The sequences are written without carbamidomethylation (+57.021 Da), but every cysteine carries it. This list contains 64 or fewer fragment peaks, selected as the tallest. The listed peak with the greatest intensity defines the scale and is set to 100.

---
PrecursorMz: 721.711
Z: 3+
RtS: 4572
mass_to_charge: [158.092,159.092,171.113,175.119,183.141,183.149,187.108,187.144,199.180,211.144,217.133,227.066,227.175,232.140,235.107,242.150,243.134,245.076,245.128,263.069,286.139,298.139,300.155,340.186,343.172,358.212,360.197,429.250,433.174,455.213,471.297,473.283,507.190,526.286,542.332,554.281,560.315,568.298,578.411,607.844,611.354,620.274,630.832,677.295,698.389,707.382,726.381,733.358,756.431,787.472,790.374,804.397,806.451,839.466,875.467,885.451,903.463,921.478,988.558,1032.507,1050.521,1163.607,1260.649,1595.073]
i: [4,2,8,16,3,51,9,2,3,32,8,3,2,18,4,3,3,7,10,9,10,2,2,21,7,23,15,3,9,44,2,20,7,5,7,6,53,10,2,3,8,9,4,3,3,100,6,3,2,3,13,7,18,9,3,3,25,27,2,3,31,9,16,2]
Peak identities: 175.119 (y1); 232.140 (y2); 360.197 (y3); 473.283 (y4); 560.315 (y5); 707.382 (y6); 806.451 (y7); 921.478 (y8); 1050.521 (y9); 1163.607 (y10); 1260.649 (y11); 630.832 (y11++); 171.113 (b2); 286.139 (b3); 433.174 (b4); 677.295 (b6); 790.374 (b7); 903.463 (b8); 158.092 (y1-NH3); 343.172 (y3-NH3); 1032.507 (y9-H2O); 726.381 (b7-CH4SO); 839.466 (b8-CH4SO); 885.451 (b8-H2O); 875.467 (a8); 183.149 (int. LP-CO); 199.180 (int. LL-CO); 211.144 (int. LP); 217.133 (int. PF-CO); 227.066 (int. ED-H2O); 227.175 (int. LL); 235.107 (int. FS); 242.150 (int. IQ); 243.134 (int. IE); 245.076 (int. ED); 245.128 (int. PF); 263.069 (int. DM(ox)); 340.186 (int. PIE); 358.212 (int. PFL); 455.213 (int. PIED); 471.297 (int. PFLL); 507.190 (int. DM(ox)PF); 554.281 (int. PIEDV)
Likeliest peptide: AVDM(ox)PFLLPIEDVFSIQGR [99%]
Formula: C99H155N23O29S
Theoretical neutral mass: 2162.1082 Da
Bonds covered: 16 of 18
From protein: Elongation factor Tu (tuf, B6ENS0)
Position in protein: 206-224
Observed mass: 2162.111 Da

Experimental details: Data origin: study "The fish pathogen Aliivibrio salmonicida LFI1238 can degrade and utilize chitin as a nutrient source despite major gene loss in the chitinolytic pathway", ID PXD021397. Sample origin: Aliivibrio salmonicida LFI1238. Conditions of this sample: strain: LFI1238; medium: minimal medium with 1% beta-chitin as sole carbon source; time: mid-exponential phase. Proteins were subjected to digestion with trypsin. Peptides were fragmented with HCD and the spectra were recorded on Q Exactive.